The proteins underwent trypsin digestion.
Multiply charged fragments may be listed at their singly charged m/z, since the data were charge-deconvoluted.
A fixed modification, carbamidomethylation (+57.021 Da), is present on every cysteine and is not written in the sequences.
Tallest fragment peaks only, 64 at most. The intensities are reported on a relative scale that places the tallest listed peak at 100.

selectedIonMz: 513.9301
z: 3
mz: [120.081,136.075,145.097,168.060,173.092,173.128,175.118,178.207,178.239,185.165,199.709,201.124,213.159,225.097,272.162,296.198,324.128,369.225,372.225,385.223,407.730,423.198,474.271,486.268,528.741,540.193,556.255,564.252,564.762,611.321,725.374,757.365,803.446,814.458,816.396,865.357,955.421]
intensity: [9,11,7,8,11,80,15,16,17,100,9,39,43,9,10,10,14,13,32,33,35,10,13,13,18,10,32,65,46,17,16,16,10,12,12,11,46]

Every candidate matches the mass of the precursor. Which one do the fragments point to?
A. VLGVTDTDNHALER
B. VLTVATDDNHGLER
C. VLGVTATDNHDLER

Option B. Match counts for b and y ions: 2 for A, 8 for B and 2 for C.

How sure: 99%
Peak identities: y1+ 175.118, a2+ 185.165, b2+ 213.159, int. TVA 272.162, b3-H2O+ 296.198, y4+ 474.271, y9++ 528.741, y10++ 564.252, y5+ 611.321, y6+ 725.374, y8+ 955.421